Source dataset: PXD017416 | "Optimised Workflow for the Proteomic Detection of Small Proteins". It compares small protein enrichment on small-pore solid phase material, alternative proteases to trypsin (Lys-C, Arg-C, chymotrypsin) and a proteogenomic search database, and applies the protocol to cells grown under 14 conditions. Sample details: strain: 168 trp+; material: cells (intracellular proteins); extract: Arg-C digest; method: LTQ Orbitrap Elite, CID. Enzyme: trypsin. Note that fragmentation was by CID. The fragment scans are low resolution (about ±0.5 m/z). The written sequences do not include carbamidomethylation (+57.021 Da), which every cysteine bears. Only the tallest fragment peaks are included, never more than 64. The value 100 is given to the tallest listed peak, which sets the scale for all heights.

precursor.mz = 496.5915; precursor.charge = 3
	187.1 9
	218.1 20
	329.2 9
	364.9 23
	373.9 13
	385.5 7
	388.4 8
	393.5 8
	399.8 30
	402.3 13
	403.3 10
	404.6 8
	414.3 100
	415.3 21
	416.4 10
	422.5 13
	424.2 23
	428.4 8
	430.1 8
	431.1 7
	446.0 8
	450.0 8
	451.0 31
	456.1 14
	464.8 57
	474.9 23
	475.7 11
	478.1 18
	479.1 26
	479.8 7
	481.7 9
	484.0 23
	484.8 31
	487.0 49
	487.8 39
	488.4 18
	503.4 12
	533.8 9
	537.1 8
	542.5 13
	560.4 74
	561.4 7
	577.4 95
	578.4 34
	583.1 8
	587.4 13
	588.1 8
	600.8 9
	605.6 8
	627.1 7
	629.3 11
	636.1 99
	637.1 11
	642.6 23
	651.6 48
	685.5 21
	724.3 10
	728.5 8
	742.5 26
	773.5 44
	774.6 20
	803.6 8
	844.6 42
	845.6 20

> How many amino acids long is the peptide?
Length: 13 residues.

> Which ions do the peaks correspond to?
187.1: b2
373.9: y6++
402.3: y7++
464.8: b8++
503.4: y4
537.1: b10++
560.4: y5
561.4: y5 isotope
587.4: y10++
600.8: b11++
651.6: y11++
685.5: b6
728.5: y6-H2O
742.5: b7
803.6: y7

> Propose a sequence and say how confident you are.
GEQKEIGWGSQIR, probability 99%

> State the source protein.
Peptide chain release factor 2 (prfB, P28367), residues 311 to 323.